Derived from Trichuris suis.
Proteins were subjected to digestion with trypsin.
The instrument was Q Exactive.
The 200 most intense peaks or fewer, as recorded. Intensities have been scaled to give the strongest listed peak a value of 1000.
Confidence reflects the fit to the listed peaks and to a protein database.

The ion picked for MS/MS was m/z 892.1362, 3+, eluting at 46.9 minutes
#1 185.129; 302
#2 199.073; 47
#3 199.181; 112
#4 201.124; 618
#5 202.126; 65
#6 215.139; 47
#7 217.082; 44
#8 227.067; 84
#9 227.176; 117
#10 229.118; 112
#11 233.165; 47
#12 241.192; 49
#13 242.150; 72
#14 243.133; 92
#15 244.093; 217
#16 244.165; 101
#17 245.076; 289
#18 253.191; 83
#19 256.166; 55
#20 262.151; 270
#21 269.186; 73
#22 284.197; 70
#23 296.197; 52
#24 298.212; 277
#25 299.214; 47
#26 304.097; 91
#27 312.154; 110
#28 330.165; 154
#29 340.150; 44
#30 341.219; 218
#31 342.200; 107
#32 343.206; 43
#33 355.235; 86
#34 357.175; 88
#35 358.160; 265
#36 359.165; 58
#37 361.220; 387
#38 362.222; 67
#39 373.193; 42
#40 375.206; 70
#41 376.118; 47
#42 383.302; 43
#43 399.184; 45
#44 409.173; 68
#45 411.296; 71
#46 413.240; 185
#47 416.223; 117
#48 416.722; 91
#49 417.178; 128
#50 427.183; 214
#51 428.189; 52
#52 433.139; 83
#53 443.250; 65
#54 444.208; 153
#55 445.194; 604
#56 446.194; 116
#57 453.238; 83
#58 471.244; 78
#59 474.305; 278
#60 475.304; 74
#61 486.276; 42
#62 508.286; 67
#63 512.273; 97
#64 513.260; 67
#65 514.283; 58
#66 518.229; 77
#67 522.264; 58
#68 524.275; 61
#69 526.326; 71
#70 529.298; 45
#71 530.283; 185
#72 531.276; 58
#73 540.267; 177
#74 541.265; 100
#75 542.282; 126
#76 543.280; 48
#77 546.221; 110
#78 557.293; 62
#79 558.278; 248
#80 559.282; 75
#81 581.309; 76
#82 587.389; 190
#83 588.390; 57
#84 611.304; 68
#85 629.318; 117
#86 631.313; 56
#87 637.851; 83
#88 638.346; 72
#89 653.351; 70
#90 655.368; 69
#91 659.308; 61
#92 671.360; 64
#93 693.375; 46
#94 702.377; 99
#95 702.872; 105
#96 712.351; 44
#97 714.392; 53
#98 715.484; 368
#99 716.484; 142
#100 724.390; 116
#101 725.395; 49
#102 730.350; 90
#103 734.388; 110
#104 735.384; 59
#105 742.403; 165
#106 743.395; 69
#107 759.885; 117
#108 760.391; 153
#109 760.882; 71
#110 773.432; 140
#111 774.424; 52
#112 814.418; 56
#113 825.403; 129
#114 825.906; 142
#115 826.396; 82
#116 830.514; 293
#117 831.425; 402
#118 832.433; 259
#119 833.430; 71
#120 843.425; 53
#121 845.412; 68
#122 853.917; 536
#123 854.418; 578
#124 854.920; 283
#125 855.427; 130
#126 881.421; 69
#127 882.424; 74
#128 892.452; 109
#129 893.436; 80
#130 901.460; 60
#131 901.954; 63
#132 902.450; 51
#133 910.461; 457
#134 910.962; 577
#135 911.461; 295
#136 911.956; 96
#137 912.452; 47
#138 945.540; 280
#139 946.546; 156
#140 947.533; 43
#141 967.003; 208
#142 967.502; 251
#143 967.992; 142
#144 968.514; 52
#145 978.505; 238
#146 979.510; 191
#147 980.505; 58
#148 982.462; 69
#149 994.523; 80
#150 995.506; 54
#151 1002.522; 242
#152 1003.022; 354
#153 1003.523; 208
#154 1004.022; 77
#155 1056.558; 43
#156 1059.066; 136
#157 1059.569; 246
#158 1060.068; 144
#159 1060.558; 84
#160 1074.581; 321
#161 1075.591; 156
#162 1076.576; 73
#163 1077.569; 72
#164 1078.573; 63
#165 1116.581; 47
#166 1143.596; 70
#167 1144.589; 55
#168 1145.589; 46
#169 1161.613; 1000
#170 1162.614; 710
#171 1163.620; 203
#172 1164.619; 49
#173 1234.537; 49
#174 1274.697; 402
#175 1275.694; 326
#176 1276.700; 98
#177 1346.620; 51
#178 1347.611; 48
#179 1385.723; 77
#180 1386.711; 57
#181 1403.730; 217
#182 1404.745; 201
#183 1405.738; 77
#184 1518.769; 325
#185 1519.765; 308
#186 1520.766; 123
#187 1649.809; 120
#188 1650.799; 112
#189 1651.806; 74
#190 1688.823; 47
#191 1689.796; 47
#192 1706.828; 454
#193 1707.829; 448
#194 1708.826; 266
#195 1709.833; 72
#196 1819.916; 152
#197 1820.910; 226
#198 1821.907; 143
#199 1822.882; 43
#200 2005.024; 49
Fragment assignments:
262.151	y(2)
361.220	y(3)
474.305	y(4)
587.389	y(5)
715.484	y(6)
830.514	y(7)
945.540	y(8)
1074.581	y(9)
1161.613	y(10)
581.309	y(10) 2+
1274.697	y(11)
637.851	y(11) 2+
1403.730	y(12)
702.377	y(12) 2+
1518.769	y(13)
759.885	y(13) 2+
1649.809	y(14)
825.403	y(14) 2+
1706.828	y(15)
853.917	y(15) 2+
1819.916	y(16)
910.461	y(16) 2+
967.003	y(17) 2+
1002.522	y(18) 2+
1059.066	y(19) 2+
201.124	b(2)
330.165	b(3)
445.194	b(4)
558.278	b(5)
671.360	b(6)
742.403	b(7)
1143.596	y(10)-H2O
1385.723	y(12)-H2O
693.375	y(12)-H2O 2+
1688.823	y(15)-H2O
1689.796	y(15)-NH3
845.412	y(15)-NH3 2+
901.460	y(16)-H2O 2+
312.154	b(3)-H2O
427.183	b(4)-H2O
540.267	b(5)-H2O
653.351	b(6)-H2O
724.390	b(7)-H2O
530.283	a(5)
185.129	internal-IA
199.073	internal-SE-H2O
199.181	internal-II-CO
215.139	internal-LQ[Deamidated]-CO
217.082	internal-SE
227.176	internal-II
229.118	internal-DI
243.133	internal-LQ[Deamidated]
245.076	internal-Q[Deamidated]D
284.197	internal-ILG
298.212	internal-IIA
304.097	internal-GMD
342.200	internal-DII
355.235	internal-AILG
358.160	internal-LQ[Deamidated]D
376.118	internal-MDE
411.296	internal-IIAI
413.240	internal-DIIA
417.178	internal-LGMD
433.139	internal-GMDE
471.244	internal-LQ[Deamidated]DI
202.126	b(2) 13C
299.214	internal-IIA 13C
343.206	internal-DII 13C
359.165	internal-LQ[Deamidated]D 13C
362.222	y(3) 13C
428.189	b(4)-H2O 13C
446.194	b(4) 13C
475.304	y(4) 13C
559.282	b(5) 13C
588.390	y(5) 13C
702.872	y(12) 2+ 13C
716.484	y(6) 13C
725.395	b(7)-H2O 13C
760.391	y(13) 2+ 13C
825.906	y(14) 2+ 13C
854.418	y(15) 2+ 13C
854.920	y(15) 2+ 13C2
855.427	y(15) 2+ 13C3
901.954	y(16)-H2O 2+ 13C
902.450	y(16)-H2O 2+ 13C2
910.962	y(16) 2+ 13C
911.461	y(16) 2+ 13C2
911.956	y(16) 2+ 13C3
946.546	y(8) 13C
967.502	y(17) 2+ 13C
1003.022	y(18) 2+ 13C
1003.523	y(18) 2+ 13C2
1004.022	y(18) 2+ 13C3
1059.569	y(19) 2+ 13C
1060.068	y(19) 2+ 13C2
1075.591	y(9) 13C
1144.589	y(10)-H2O 13C
1145.589	y(10)-H2O 13C2
1162.614	y(10) 13C
1163.620	y(10) 13C2
1164.619	y(10) 13C3
1275.694	y(11) 13C
1276.700	y(11) 13C2
1404.745	y(12) 13C
1405.738	y(12) 13C2
1519.765	y(13) 13C
1520.766	y(13) 13C2
1650.799	y(14) 13C
1651.806	y(14) 13C2
1707.829	y(15) 13C
1708.826	y(15) 13C2
1709.833	y(15) 13C3
1820.910	y(16) 13C
1821.907	y(16) 13C2
Call: SLQ[Deamidated]DIIAILGMDELSEDDKLIVSR [near certain]
Formula: C115H196N28O42S; Precursor mass error: +3.2 ppm; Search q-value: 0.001